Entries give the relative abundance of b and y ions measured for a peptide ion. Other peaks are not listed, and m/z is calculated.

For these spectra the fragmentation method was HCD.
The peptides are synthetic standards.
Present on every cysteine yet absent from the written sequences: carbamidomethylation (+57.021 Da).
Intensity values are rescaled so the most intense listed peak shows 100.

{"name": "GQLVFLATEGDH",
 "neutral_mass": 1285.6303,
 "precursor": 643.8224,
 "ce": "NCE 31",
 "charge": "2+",
 "data": [[156.077,91,"y1"],[186.087,100,"b2"],[271.104,6,"y2"],[299.171,90,"b3"],[328.125,24,"y3"],[398.240,11,"b4"],[457.168,13,"y4"],[545.308,5,"b5"],[551.282,3,"y10(2+)"],[558.215,30,"y5"],[629.253,46,"y6"],[742.337,36,"y7"],[889.405,95,"y8"],[988.473,41,"y9"],[1101.557,15,"y10"]]}

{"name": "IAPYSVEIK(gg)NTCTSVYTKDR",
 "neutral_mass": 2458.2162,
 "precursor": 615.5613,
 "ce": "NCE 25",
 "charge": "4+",
 "data": [[175.119,2,"y1"],[185.128,18,"b2"],[519.289,1,"y4"],[529.591,3,"y12(3+)"],[565.269,20,"y9(2+)"],[567.286,3,"y13(3+)"],[610.300,4,"y14(3+)"],[615.330,94,"b10(2+)"],[643.323,2,"y15(3+)"],[672.334,9,"y16(3+)"],[672.814,13,"y11(2+)"],[682.352,4,"y5"],[726.688,7,"y17(3+)"],[759.039,100,"y18(3+)"],[760.388,2,"b7"],[782.718,10,"y19(3+)"],[793.883,5,"y12(2+)"],[850.425,5,"y13(2+)"],[914.947,5,"y14(2+)"],[964.481,2,"y15(2+)"],[969.500,2,"y8"],[1007.997,8,"y16(2+)"],[1089.528,2,"y17(2+)"]]}

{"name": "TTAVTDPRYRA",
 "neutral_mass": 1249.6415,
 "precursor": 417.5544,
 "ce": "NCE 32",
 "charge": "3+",
 "data": [[203.103,8,"b2"],[246.156,3,"y2"],[331.690,100,"y5(2+)"],[389.204,2,"y6(2+)"],[409.219,1,"y3"],[439.728,10,"y7(2+)"],[489.262,16,"y8(2+)"],[524.780,35,"y9(2+)"],[565.320,1,"y4"],[575.304,8,"y10(2+)"],[662.373,7,"y5"],[878.448,2,"y7"]]}

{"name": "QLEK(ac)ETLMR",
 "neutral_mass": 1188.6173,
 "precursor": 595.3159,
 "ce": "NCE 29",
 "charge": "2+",
 "data": [[175.119,26,"y1"],[242.150,14,"b2"],[306.159,32,"y2"],[371.193,14,"b3"],[410.223,21,"y6(2+)"],[419.243,28,"y3"],[474.745,9,"y7(2+)"],[520.291,69,"y4"],[531.287,6,"y8(2+)"],[649.334,100,"y5"],[819.439,56,"y6"],[948.482,82,"y7"],[1061.566,10,"y8"]]}

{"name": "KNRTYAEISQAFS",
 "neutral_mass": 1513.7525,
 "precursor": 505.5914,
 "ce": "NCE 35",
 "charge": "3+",
 "data": [[106.050,100,"y1"],[253.118,80,"y2"],[332.182,2,"b5(2+)"],[367.701,7,"b6(2+)"],[399.246,3,"b3"],[432.222,58,"b7(2+)"],[488.764,83,"b8(2+)"],[500.294,4,"b4"],[532.280,64,"b9(2+)"],[596.309,87,"b10(2+)"],[631.828,61,"b11(2+)"],[663.357,5,"b5"],[693.836,1,"y12(2+)"],[705.362,2,"b12(2+)"],[734.394,12,"b6"],[863.437,29,"b7"],[976.521,12,"b8"],[1063.553,9,"b9"],[1191.612,1,"b10"]]}

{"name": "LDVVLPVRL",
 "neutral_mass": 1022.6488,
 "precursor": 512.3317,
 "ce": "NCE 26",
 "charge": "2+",
 "data": [[229.118,29,"b2"],[242.666,1,"y4(2+)"],[288.203,1,"y2"],[299.208,5,"y5(2+)"],[328.187,44,"b3"],[387.271,1,"y3"],[398.276,3,"y7(2+)"],[427.255,25,"b4"],[484.324,100,"y4"],[540.339,7,"b5"],[597.408,88,"y5"],[696.477,71,"y6"],[795.545,30,"y7"],[910.572,17,"y8"]]}

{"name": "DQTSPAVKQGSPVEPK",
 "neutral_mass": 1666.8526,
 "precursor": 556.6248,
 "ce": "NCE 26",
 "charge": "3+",
 "data": [[244.093,34,"b2"],[244.166,17,"y2"],[285.168,3,"y5(2+)"],[345.140,6,"b3"],[373.208,1,"y3"],[485.272,6,"y9(2+)"],[534.806,2,"y10(2+)"],[569.329,10,"y5"],[570.325,5,"y11(2+)"],[618.851,62,"y12(2+)"],[656.361,2,"y6"],[662.367,40,"y13(2+)"],[699.331,1,"b7"],[712.891,100,"y14(2+)"],[713.383,78,"y7"],[841.441,6,"y8"],[969.536,4,"y9"]]}

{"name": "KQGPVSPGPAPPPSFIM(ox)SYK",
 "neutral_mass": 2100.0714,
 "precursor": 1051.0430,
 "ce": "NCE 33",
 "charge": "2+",
 "data": [[147.113,6,"y1"],[257.161,5,"b2"],[310.176,19,"y2"],[314.182,6,"b3"],[397.208,28,"y3"],[510.303,28,"b5"],[544.244,23,"y4"],[591.797,14,"y10(2+)"],[597.336,71,"b6"],[649.349,4,"b14(2+)"],[657.328,10,"y5"],[694.388,9,"b7"],[722.883,10,"b15(2+)"],[751.410,15,"b8"],[752.879,28,"y14(2+)"],[796.395,12,"y15(2+)"],[804.396,4,"y6"],[919.500,100,"b10"],[922.966,19,"y18(2+)"],[988.481,15,"y8"],[1016.552,14,"b11"],[1085.534,21,"y9"],[1113.605,5,"b12"],[1182.586,96,"y10"],[1297.690,5,"b14"],[1407.698,5,"y13"],[1444.758,9,"b15"],[1504.750,33,"y14"],[1557.842,5,"b16"],[1591.782,4,"y15"]]}

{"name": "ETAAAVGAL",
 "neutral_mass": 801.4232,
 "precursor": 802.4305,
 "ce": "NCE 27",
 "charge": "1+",
 "data": [[132.102,2,"y1"],[203.139,5,"y2"],[231.098,3,"b2"],[260.160,8,"y3"],[302.135,13,"b3"],[359.229,22,"y4"],[373.172,26,"b4"],[430.266,15,"y5"],[444.209,100,"b5"],[501.303,5,"y6"],[543.277,68,"b6"],[600.299,40,"b7"],[671.336,41,"b8"]]}

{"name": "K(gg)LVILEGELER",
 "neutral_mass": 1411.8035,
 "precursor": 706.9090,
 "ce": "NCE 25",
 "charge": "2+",
 "data": [[175.119,7,"y1"],[304.162,2,"y2"],[356.229,37,"b2"],[417.246,4,"y3"],[455.298,71,"b3"],[546.288,2,"y4"],[568.382,33,"b4"],[603.310,22,"y5"],[681.466,16,"b5"],[732.352,33,"y6"],[810.508,11,"b6"],[845.436,59,"y7"],[958.520,99,"y8"],[996.572,4,"b8"],[1057.589,100,"y9"],[1109.656,2,"b9"],[1170.673,9,"y10"],[1238.699,2,"b10"]]}

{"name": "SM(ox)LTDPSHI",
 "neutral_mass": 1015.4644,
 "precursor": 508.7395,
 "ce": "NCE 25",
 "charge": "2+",
 "data": [[132.102,4,"y1"],[235.075,91,"b2"],[269.161,8,"y2"],[348.159,20,"b3"],[356.193,3,"y3"],[391.706,1,"y7(2+)"],[443.192,5,"b8(2+)"],[449.206,7,"b4"],[453.246,52,"y4"],[465.223,8,"y8(2+)"],[564.233,8,"b5"],[568.273,21,"y5"],[669.320,60,"y6"],[748.318,2,"b7"],[782.404,100,"y7"]]}

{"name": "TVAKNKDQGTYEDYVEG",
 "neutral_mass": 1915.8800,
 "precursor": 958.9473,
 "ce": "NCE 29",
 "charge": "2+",
 "data": [[201.123,46,"b2"],[205.082,6,"y2"],[272.160,8,"b3"],[304.150,12,"y3"],[514.298,12,"b5"],[668.331,20,"b12(2+)"],[725.844,100,"b13(2+)"],[757.420,21,"b7"],[807.376,42,"b14(2+)"],[856.910,32,"b15(2+)"],[885.479,15,"b8"],[921.431,22,"b16(2+)"],[1043.548,11,"b10"],[1206.611,16,"b11"],[1335.654,9,"b12"],[1450.681,14,"b13"],[1613.744,12,"b14"]]}